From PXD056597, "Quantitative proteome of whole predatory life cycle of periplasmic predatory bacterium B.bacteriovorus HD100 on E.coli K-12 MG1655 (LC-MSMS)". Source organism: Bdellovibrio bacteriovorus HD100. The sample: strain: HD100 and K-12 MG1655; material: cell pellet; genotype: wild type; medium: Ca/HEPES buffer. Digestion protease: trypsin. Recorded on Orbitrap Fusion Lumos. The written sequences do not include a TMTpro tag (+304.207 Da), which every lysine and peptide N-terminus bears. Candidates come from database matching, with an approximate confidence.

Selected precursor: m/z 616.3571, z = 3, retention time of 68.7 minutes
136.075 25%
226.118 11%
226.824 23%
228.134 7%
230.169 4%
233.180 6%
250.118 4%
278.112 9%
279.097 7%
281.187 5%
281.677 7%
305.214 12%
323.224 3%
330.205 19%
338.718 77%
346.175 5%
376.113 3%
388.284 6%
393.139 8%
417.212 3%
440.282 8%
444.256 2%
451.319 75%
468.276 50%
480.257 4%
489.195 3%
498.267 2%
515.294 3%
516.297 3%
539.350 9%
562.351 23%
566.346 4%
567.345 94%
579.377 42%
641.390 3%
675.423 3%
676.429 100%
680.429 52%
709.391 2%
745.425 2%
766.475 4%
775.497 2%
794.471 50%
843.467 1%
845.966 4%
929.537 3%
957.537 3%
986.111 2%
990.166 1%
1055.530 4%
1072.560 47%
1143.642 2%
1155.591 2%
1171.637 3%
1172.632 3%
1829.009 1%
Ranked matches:
* YVLNYDVPQK	near certain
PTMs: only the fixed ones
Error: +0.5 ppm
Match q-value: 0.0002
Species: Bdellovibrio bacteriovorus
Residues the ladder does not order: none
Explained peaks: 451.319: y1, 579.377: y2, 676.429: y3, 338.718: y3++, 775.497: y4, 468.276: b1, 567.345: b2, 680.429: b3, 794.471: b4, 957.537: b5, 1072.560: b6, 1171.637: b7, 562.351: y2-NH3, 281.677: y2-NH3++, 330.205: y3-NH3++, 1055.530: b6-NH3, 440.282: a1, 539.350: a2, 766.475: a4, 929.537: a5, 226.118: internal PQ, 228.134: internal LN, 250.118: internal NY-CO, 278.112: internal NY, 279.097: internal YD, 393.139: internal NYD, 136.075: imm. Y, 305.214: cleaved tag, 1172.632: b7 isotope